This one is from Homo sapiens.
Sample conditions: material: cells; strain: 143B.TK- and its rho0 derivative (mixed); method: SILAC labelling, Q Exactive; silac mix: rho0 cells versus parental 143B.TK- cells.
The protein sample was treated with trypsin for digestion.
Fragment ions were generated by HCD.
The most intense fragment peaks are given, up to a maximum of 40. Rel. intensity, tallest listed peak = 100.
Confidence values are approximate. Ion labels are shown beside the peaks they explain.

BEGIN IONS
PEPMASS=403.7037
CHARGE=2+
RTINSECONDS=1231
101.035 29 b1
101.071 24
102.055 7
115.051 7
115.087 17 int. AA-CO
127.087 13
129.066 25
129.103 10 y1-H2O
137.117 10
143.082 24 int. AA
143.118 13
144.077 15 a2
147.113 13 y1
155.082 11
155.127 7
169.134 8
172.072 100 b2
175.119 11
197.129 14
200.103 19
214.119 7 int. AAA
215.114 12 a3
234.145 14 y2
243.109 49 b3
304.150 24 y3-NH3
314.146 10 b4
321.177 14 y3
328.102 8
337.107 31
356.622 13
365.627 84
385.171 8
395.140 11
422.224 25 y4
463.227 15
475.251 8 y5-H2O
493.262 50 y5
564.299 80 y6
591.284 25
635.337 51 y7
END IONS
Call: [Carbamyl]-GAAAATSSK
Reliability: 99%
Alternative assignments: none
PTMs: carbamylation on the N-terminus
Formula: C31H55N11O14
Precursor mass error: -0.2 ppm
Share of listed intensity explained: 60%
Bond coverage: 8 of 8
Organism: Homo sapiens
Neutral mass: 805.393 Da
Order taken from the database: none